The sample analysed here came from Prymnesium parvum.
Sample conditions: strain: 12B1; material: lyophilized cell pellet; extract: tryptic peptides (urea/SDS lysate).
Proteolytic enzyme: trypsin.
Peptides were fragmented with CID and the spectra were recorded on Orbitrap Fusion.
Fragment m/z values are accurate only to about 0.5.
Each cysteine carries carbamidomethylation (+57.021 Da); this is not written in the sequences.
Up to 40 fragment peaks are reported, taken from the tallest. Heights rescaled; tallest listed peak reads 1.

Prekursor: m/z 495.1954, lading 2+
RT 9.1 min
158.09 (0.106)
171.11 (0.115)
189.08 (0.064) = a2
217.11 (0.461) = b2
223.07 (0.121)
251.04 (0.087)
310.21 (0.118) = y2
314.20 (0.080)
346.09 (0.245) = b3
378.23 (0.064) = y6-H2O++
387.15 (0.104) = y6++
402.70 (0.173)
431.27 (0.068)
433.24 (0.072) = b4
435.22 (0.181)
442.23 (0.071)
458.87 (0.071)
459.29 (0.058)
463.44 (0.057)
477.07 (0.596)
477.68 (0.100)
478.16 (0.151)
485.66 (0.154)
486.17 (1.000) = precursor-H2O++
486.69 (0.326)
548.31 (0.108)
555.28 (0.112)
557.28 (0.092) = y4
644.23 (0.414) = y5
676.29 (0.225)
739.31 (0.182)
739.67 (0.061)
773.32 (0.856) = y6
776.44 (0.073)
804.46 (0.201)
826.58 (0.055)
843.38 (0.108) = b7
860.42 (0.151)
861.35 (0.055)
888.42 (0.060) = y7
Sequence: TDESSCYK
Confidence: 99%
Close rivals: none in contention
Modified residues: only the fixed ones
Calculated mass: 988.3808 Da
Mass error: -4.6 ppm
Backbone bonds with an ion: 6 of 7
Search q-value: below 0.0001
Neutral mass: 988.376 Da
Residues whose order the peaks leave open: S5-C6